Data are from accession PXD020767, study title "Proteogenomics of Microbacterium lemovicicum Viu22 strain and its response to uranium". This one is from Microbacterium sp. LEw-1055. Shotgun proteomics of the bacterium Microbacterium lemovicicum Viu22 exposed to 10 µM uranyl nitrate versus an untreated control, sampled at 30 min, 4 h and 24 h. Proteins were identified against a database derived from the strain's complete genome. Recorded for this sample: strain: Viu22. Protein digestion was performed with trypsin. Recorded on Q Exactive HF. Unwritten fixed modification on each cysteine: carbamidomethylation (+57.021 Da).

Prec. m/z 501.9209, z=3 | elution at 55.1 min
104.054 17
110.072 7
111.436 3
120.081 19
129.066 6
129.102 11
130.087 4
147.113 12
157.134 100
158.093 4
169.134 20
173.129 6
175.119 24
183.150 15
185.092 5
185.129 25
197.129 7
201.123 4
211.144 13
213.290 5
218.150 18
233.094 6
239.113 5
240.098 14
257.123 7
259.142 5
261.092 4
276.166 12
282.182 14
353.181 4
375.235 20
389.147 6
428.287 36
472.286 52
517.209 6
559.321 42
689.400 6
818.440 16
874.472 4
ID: MEQQIDSLSPVTR, near certain
Mods: none | Molecular formula: C62H106N18O23S | Theoretical neutral mass: 1502.7399 Da | Precursor mass error: +0.6 ppm | Matched intensity: 34% | Cleavages seen: 9 of 12 | Measured neutral mass: 1502.741 Da | Residues the ladder does not order: M1-E2, D6-L8
Fragment annotation:
104.054 imm M
158.093 y1-NH3
175.119 y1
233.094 a2
259.142 y2-NH3
261.092 b2
276.166 y2
375.235 y3
389.147 b3
472.286 y4
517.209 b4
559.321 y5
874.472 y8